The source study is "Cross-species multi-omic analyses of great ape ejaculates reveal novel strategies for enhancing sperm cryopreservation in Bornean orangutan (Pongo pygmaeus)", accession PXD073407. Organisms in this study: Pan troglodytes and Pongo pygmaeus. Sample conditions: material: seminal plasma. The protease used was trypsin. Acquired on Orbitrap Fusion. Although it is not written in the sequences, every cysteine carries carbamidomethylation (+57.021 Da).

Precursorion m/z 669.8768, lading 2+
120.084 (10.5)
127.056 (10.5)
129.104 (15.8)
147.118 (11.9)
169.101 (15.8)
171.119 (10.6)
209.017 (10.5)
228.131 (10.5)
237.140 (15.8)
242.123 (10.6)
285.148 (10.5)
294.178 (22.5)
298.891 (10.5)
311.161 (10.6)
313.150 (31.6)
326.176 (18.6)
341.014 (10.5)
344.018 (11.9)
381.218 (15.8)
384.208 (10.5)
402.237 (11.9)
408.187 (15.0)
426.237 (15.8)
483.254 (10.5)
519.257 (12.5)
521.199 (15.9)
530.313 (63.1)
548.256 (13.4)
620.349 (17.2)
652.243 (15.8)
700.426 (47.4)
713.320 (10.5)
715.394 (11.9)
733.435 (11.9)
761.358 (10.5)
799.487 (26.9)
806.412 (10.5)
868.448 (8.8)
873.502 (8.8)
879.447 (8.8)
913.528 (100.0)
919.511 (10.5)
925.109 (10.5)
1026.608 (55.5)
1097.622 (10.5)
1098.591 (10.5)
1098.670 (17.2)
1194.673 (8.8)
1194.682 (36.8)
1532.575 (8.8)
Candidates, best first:
#1 GSPAINVAVHVFK: confident, 99%
Monoisotopic mass: 1337.7456 Da | Error: -4.9 ppm | Matched intensity: 47% | Cleavages seen: 7 of 12 | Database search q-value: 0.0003 | Residues whose order the peaks leave open: G1-S2, P3-A4, A8-V9, H10-V11, F12-K13
Ion assignments: 129.104 is y1-H2O | 294.178 is y2 | 313.150 is b4 | 426.237 is b5 | 530.313 is y4 | 700.426 is y6 | 799.487 is y7 | 913.528 is y8 | 1026.608 is y9 | 1194.682 is y11